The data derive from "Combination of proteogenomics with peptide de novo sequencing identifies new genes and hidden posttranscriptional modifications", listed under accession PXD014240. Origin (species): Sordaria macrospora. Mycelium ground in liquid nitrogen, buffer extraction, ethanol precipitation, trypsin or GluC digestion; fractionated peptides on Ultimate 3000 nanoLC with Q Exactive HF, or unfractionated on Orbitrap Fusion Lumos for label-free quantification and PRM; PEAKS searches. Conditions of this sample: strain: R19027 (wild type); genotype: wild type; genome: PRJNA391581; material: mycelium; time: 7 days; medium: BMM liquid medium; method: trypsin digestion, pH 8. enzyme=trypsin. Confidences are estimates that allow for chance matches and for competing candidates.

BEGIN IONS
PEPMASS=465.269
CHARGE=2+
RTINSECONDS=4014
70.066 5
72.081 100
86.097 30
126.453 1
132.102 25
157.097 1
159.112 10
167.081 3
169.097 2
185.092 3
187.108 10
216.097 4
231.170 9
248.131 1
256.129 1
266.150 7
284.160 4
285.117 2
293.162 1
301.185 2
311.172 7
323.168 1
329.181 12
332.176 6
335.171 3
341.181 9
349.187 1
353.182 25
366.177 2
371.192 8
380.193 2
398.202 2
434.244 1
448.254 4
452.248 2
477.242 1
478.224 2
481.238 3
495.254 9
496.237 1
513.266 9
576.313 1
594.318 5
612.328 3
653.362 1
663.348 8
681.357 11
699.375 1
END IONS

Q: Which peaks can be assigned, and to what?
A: 70.066 immonium P, 72.081 immonium V, 86.097 immonium L/I, 132.102 y1, 157.097 int. PS-CO, 159.112 int. SV-CO, 167.081 int. PS-H2O, 169.097 int. SV-H2O, 185.092 int. PS, 187.108 int. SV, 216.097 b2, 231.170 y2, 266.150 int. PSV-H2O, 284.160 int. PSV, 301.185 a3, 311.172 b3-H2O, 329.181 b3, 371.192 int. PSVS, 495.254 b5-H2O, 496.237 b5-NH3, 513.266 b5, 594.318 b6-H2O, 681.357 b7-H2O

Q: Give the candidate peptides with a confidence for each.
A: QSLPSVSVL
Conf.: 99%
Not ruled out: none

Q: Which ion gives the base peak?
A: Ion: immonium V. m/z: 72.081. Corresponds to the immonium ion of valine.